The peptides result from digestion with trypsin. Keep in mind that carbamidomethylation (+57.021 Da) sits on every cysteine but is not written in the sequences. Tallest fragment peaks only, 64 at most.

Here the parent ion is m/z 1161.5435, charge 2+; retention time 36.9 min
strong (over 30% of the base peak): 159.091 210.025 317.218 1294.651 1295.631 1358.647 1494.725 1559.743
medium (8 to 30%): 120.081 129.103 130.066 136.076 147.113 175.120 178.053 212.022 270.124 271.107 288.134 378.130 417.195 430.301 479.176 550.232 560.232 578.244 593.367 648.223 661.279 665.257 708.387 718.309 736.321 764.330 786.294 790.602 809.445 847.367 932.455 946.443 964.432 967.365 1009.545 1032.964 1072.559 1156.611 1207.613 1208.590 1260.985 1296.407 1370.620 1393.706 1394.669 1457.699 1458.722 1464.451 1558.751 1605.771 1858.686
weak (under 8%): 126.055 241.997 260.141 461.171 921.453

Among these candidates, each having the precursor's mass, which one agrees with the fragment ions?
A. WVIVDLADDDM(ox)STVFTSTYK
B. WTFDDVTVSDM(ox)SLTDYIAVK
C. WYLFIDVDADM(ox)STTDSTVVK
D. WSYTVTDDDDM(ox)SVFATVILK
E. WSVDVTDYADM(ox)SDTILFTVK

B
Matched b and y ion counts: 1 for A, 16 for B, 1 for C, 1 for D and 1 for E.

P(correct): 99%
What each peak is: 147.113 (y1) | 317.218 (y3) | 430.301 (y4) | 593.367 (y5) | 708.387 (y6) | 809.445 (y7) | 1009.545 (y9) | 1156.611 (y10) | 1358.647 (y12) | 1457.699 (y13) | 1558.751 (y14) | 288.134 (b2) | 550.232 (b4) | 665.257 (b5) | 764.330 (b6) | 964.432 (b8) | 129.103 (y1-H2O) | 1207.613 (y11-CH4SO) | 1294.651 (y12-CH4SO) | 270.124 (b2-H2O) | 417.195 (b3-H2O) | 847.367 (b7-H2O) | 946.443 (b8-H2O) | 260.141 (a2) | 378.130 (FDD internal) | 479.176 (TFDD internal) | 120.081 (imm(F)) | 136.076 (imm(Y)) | 159.091 (imm(W)) | 1559.743 (y14 M+1)